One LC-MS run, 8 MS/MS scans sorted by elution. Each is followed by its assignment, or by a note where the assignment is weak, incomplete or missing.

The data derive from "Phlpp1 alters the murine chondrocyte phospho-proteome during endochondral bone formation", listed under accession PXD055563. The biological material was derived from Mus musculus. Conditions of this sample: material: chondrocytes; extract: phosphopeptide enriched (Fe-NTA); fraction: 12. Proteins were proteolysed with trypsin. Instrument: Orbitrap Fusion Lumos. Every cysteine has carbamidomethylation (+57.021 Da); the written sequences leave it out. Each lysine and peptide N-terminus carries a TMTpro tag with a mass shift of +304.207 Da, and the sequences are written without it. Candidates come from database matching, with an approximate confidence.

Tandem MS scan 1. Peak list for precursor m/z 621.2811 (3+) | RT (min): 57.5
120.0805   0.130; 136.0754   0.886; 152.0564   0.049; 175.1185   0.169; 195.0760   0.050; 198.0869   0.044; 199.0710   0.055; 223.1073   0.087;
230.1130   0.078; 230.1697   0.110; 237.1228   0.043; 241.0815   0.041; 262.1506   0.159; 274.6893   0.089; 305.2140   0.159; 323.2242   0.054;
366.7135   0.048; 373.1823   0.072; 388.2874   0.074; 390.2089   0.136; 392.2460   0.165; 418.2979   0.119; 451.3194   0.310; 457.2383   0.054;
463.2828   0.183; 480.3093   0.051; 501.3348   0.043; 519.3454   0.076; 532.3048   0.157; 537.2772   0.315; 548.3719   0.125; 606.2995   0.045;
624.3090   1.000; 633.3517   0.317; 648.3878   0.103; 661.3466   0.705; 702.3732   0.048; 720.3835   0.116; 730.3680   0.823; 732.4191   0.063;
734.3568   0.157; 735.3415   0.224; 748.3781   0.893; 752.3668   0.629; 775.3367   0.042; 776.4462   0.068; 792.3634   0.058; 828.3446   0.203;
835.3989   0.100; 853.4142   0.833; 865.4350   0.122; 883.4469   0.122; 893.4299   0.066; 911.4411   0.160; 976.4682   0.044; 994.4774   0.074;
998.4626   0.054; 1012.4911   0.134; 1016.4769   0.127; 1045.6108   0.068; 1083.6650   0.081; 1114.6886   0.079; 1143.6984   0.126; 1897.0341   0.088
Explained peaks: 175.1185 = y1 +R; 262.1506 = y2 +S; 390.2089 = y3 +Q; 537.2772 = y4 +F; 624.3090 = y5 +S; 752.3668 = y6 +Q; 853.4142 = y7 +T; 1016.4769 = y8 +Y; 392.2460 = b1 +S; 463.2828 = b2 +A; 373.1823 = y3-17; 606.2995 = y5-18; 734.3568 = y6-18; 735.3415 = y6-17; 835.3989 = y7-18; 998.4626 = y8-18; 532.3048 = b3-98; 661.3466 = b4-98; 748.3781 = b5-98; 828.3446 = b5-18; 911.4411 = b6-98; 1012.4911 = b7-98; 230.1130 = internal-TQ; 120.0805 = immonium F; 136.0754 = immonium Y; 305.2140 = tag ion
Match: SAS(+79.97)ESYTQSFQSR
Probability: 0.98
Backbone bonds with an ion: 10 of 12

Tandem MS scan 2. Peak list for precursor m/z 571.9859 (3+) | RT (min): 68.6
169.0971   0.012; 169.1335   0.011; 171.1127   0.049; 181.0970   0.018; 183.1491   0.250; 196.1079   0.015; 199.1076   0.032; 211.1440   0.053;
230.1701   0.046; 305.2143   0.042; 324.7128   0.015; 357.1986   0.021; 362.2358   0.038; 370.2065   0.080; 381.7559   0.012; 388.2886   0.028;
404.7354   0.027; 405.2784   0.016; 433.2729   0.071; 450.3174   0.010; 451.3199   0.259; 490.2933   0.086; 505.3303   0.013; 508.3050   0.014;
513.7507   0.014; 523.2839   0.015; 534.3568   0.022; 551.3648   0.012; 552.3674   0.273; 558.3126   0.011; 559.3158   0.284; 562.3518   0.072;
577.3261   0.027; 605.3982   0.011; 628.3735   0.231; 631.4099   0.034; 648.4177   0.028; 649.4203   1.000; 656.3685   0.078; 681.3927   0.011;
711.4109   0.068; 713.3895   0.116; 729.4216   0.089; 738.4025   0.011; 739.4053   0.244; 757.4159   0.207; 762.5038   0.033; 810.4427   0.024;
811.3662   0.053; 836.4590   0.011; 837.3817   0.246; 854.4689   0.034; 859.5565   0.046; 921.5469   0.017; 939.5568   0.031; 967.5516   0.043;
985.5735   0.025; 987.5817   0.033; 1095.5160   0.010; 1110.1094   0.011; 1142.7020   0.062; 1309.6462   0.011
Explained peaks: 451.3199 = y1 +K; 552.3674 = y2 +T; 649.4203 = y3 +P; 762.5038 = y4 +L; 381.7559 = y4^2+; 859.5565 = y5 +P; 362.2358 = b1 +G; 433.2729 = b2 +A; 490.2933 = b3 +G; 534.3568 = y2-18; 631.4099 = y3-18; 559.3158 = b4-98; 656.3685 = b5-98; 757.4159 = b6-98; 837.3817 = b6-18; 854.4689 = b7-98; 967.5516 = b8-98; 405.2784 = a2; 171.1127 = internal-PT-28; 181.0970 = internal-PT-18; 183.1491 = internal-PL-28; 199.1076 = internal-PT; 211.1440 = internal-PL; 305.2143 = tag ion
Match: GAGS(+79.97)PTPLPTK
Probability: 0.70
Next best: GAGSPT(+79.97)PLPTK (0.25)

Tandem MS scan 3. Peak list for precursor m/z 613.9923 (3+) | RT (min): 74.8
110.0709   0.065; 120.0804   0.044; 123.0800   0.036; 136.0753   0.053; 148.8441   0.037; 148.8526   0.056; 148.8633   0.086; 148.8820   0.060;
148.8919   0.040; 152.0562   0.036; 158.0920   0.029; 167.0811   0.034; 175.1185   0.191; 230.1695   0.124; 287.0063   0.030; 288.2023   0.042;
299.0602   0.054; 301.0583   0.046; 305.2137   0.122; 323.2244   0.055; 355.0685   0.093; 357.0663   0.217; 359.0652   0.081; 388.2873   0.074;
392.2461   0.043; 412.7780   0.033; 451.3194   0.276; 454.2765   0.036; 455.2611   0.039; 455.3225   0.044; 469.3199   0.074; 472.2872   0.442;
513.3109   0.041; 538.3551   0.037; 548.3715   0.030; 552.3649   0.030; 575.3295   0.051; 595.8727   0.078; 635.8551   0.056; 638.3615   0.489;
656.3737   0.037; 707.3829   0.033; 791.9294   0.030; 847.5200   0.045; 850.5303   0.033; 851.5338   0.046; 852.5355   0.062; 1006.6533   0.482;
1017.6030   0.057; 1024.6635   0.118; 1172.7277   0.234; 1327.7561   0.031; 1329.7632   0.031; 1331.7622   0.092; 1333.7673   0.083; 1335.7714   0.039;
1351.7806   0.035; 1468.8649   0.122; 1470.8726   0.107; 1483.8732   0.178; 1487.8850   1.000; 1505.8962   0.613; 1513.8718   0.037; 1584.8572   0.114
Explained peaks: 175.1185 = y1 +R; 288.2023 = y2 +L; 472.2872 = y4 +PS; 392.2461 = b1 +S; 412.7780 = b2^2+ +K; 469.3199 = b3^2+ +L; 158.0920 = y1-17; 454.2765 = y4-18; 455.2611 = y4-17; 638.3615 = y6-98; 1006.6533 = b4-98; 635.8551 = b6-98^2+; 305.2137 = tag ion
Match: SKLS(+79.97)PS(+79.97)PSLR
Probability: 0.99
Backbone bonds with an ion: 6 of 9

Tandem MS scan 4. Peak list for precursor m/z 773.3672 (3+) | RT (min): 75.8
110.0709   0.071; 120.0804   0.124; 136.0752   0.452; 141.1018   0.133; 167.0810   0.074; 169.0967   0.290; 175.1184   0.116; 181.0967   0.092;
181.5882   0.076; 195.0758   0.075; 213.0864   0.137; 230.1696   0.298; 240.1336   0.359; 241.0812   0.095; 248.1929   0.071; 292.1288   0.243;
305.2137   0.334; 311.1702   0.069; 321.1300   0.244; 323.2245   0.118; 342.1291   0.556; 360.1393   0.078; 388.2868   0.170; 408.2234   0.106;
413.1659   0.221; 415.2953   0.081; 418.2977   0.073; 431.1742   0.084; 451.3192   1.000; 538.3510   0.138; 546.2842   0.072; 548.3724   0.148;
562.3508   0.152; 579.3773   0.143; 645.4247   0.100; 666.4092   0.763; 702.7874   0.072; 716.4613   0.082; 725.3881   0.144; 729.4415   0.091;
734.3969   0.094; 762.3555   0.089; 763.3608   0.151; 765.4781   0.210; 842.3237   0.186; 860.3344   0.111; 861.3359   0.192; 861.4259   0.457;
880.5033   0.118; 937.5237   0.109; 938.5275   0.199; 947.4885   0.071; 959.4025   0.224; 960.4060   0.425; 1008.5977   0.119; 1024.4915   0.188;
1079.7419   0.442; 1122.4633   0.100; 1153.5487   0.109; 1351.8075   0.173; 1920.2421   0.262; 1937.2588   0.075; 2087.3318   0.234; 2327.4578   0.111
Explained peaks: 451.3192 = y1 +K; 579.3773 = y2 +Q; 666.4092 = y3 +S; 765.4781 = y4 +V; 880.5033 = y5 +D; 937.5237 = y6 +G; 860.3344 = b5; 959.4025 = b6 +V; 1122.4633 = b7 +Y; 562.3508 = y2-17; 546.2842 = b3-98; 762.3555 = b5-98; 842.3237 = b5-18; 861.4259 = b6-98; 1024.4915 = b7-98; 431.1742 = internal-DSEV; 136.0752 = immonium Y; 305.2137 = tag ion
Match: S(+79.97)GDSEVYQMGDVSQK
Probability: 0.90
Next best: SGDS(+79.97)EVYQMGDVSQK (0.05)
Backbone bonds with an ion: 9 of 14

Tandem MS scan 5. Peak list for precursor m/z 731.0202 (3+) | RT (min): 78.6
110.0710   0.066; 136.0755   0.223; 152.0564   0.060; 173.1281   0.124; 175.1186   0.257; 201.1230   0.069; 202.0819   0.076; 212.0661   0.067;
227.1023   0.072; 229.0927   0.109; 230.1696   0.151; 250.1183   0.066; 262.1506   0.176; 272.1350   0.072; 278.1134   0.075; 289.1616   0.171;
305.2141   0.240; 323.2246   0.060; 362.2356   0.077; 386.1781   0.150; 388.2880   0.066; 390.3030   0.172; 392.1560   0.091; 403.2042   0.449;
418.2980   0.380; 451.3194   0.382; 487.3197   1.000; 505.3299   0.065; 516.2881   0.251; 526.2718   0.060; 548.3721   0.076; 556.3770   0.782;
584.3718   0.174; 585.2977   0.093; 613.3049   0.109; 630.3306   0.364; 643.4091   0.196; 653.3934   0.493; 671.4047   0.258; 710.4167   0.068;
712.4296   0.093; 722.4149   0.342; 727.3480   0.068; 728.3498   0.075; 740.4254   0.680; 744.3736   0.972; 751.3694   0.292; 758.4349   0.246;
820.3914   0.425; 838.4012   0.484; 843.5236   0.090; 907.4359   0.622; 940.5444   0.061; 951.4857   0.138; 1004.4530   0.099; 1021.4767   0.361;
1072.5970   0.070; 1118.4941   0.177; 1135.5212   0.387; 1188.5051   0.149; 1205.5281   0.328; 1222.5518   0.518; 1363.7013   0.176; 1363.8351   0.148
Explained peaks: 175.1186 = y1 +R; 289.1616 = y2 +N; 403.2042 = y3 +N; 516.2881 = y4 +I; 630.3306 = y5 +N; 744.3736 = y6 +N; 907.4359 = y7 +Y; 1021.4767 = y8 +N; 1135.5212 = y9 +N; 1222.5518 = y10 +S; 418.2980 = b1 +I; 585.2977 = b2 +S(+79.97); 272.1350 = y2-17; 386.1781 = y3-17; 613.3049 = y5-17; 727.3480 = y6-17; 1004.4530 = y8-17; 1118.4941 = y9-17; 1205.5281 = y10-17; 487.3197 = b2-98; 584.3718 = b3-98; 671.4047 = b4-98; 751.3694 = b4-18; 758.4349 = b5-98; 838.4012 = b5-18; 951.4857 = b6-18; 1072.5970 = b8-98; 390.3030 = a1; 173.1281 = internal-SL-28; 201.1230 = internal-SL; 202.0819 = internal-SN; 229.0927 = internal-NN; 250.1183 = internal-NY-28; 278.1134 = internal-NY; 392.1560 = internal-NNY; 136.0755 = immonium Y; 305.2141 = tag ion
Match: IS(+79.97)PSSLSNNYNNINNR
Probability: 0.95
Backbone bonds with an ion: 12 of 15

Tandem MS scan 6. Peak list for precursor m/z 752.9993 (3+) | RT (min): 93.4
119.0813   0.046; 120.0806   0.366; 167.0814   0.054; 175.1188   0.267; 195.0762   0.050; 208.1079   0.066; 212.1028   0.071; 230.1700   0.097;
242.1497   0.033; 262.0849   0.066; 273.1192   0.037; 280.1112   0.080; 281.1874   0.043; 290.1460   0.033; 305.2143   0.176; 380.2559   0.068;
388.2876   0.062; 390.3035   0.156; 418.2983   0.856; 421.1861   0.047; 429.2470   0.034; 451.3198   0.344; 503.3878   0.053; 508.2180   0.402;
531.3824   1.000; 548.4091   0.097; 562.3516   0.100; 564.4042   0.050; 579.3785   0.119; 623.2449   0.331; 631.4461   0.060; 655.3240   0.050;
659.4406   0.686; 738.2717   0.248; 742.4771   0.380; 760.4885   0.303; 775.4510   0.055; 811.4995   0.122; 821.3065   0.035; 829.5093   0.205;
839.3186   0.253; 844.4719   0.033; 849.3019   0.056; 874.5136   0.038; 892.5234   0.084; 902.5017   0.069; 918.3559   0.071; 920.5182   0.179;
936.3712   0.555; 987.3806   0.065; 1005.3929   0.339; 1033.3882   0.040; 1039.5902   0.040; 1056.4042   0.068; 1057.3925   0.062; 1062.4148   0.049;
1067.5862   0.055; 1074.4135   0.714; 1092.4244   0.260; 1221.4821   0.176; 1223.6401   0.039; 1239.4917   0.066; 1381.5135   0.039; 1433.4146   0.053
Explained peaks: 175.1188 = y1 +R; 290.1460 = y2 +D; 421.1861 = y3 +M; 508.2180 = y4 +S; 623.2449 = y5 +D; 738.2717 = y6 +D; 839.3186 = y7 +T; 936.3712 = y8 +P; 418.2983 = b1 +L; 531.3824 = b2 +L; 659.4406 = b3 +Q; 760.4885 = b4 +T; 920.5182 = b5 +C; 1067.5862 = b6 +F; 273.1192 = y2-17; 821.3065 = y7-18; 918.3559 = y8-18; 1005.3929 = y9-98; 1092.4244 = y10-98; 1239.4917 = y11-98; 742.4771 = b4-18; 902.5017 = b5-18; 1223.6401 = b8-98; 390.3035 = a1; 503.3878 = a2; 631.4461 = a3; 892.5234 = a5; 1039.5902 = a6; 242.1497 = internal-LQ; 262.0849 = internal-TC; 120.0806 = immonium F; 305.2143 = tag ion
Match: LLQTCFSS(+79.97)PTDDSMDR
Probability: 0.95
Backbone bonds with an ion: 14 of 15

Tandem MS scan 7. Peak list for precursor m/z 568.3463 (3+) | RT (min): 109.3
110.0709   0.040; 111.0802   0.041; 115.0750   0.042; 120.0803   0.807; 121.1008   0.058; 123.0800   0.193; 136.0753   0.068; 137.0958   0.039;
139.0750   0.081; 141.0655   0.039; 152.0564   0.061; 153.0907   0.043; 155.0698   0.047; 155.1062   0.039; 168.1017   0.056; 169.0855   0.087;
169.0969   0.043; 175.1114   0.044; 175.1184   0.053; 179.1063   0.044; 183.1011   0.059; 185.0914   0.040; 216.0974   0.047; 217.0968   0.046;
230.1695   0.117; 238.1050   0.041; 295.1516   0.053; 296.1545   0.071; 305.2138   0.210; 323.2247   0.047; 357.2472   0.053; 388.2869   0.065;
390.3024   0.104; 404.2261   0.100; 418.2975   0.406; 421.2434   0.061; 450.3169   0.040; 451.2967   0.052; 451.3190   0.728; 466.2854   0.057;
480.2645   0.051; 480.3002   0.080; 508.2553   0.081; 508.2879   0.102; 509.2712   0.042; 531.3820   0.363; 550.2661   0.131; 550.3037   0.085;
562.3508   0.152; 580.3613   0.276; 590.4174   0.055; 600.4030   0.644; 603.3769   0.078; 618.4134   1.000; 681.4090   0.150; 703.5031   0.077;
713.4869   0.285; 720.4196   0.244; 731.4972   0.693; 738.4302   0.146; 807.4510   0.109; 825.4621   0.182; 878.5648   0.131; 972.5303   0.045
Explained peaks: 451.3190 = y1 +K; 580.3613 = y2 +E; 681.4090 = y3 +T; 738.4302 = y4 +G; 825.4621 = y5 +S; 972.5303 = y6 +F; 418.2975 = b1 +I; 531.3820 = b2 +I; 618.4134 = b3 +S; 731.4972 = b4 +I; 878.5648 = b5 +F; 562.3508 = y2-18; 720.4196 = y4-18; 807.4510 = y5-18; 404.2261 = y5-18^2+; 600.4030 = b3-18; 713.4869 = b4-18; 390.3024 = a1; 590.4174 = a3; 703.5031 = a4; 120.0803 = immonium F; 305.2138 = tag ion
Match: IISIFSGTEK
Probability: 0.99
Backbone bonds with an ion: 9 of 9

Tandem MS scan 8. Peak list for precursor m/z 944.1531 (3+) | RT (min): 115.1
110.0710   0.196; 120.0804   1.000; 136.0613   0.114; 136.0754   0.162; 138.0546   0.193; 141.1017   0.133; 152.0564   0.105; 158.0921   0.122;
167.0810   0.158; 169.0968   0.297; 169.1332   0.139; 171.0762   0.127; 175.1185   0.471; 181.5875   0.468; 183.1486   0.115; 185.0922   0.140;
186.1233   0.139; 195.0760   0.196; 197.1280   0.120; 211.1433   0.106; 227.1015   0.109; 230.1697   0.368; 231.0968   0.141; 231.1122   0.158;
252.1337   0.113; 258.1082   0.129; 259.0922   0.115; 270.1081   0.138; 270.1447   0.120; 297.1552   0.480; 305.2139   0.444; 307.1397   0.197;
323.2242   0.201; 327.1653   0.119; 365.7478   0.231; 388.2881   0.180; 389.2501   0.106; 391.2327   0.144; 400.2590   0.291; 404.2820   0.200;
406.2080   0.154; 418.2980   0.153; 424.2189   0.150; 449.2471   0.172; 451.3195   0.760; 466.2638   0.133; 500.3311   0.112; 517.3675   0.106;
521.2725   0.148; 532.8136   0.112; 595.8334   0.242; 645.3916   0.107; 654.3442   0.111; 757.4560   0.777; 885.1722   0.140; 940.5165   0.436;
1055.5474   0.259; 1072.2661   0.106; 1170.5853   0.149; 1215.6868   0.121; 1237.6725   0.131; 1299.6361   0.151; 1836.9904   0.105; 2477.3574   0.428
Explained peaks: 175.1185 = y1 +R; 389.2501 = y3 +TL; 757.4560 = y7; 404.2820 = b1 +V; 517.3675 = b2 +L; 365.7478 = b4^2+ +GR; 449.2471 = b5^2+ +S(+79.97); 158.0921 = y1-17; 186.1233 = y3-18^2+; 940.5165 = y9-98; 1055.5474 = y10-98; 400.2590 = b5-98^2+; 595.8334 = b8-18^2+; 305.2139 = tag ion
Match: VLGRS(+79.97)PLTILQDDNS(+79.97)PGTLTLR
Probability: 0.90
Backbone bonds with an ion: 7 of 21